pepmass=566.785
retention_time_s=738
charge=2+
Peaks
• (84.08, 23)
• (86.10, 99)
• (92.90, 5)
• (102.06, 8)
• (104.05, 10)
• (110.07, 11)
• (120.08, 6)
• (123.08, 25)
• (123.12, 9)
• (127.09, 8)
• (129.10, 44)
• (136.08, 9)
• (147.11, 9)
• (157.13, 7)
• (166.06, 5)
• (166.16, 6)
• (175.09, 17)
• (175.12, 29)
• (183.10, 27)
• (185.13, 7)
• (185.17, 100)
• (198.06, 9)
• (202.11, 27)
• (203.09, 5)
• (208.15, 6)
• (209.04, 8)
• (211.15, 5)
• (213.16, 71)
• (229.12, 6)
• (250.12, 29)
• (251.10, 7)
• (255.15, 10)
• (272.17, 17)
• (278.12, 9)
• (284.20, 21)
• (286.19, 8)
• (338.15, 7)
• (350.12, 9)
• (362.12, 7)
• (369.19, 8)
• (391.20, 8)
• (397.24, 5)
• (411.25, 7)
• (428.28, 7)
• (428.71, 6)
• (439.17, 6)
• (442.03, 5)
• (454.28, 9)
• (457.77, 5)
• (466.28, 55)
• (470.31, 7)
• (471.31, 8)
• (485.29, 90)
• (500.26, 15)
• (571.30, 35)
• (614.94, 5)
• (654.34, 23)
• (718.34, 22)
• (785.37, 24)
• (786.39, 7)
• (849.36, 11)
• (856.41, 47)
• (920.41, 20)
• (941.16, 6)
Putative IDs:
1. VLAMM[+15.9949]ANNPR | 98%
Calculated mass: 1131.5529 Da | Matched intensity: 48% | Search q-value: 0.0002 | Protein's organism: Nitrospira moscoviensis
Fragment annotation: [(86.10, "imm. L/I"), (104.05, "imm. M"), (157.13, "internal LA-CO"), (175.09, "internal AM-CO"), (175.12, "y1"), (185.13, "internal LA"), (185.17, "a2"), (203.09, "internal AM"), (213.16, "b2"), (255.15, "y2-NH3"), (272.17, "y2"), (284.20, "b3"), (350.12, "internal AMM[+15.9949]"), (369.19, "y3-NH3"), (500.26, "y4"), (571.30, "y5"), (718.34, "y6"), (849.36, "y7"), (856.41, "y8-CH4SO"), (920.41, "y8")]

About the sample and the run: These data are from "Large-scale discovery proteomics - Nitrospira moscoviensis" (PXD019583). This one is from Nitrospira moscoviensis. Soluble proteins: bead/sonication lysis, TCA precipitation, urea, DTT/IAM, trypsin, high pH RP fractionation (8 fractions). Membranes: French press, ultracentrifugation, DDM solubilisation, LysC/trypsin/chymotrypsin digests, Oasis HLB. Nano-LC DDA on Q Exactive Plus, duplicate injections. Protein cleavage by trypsin.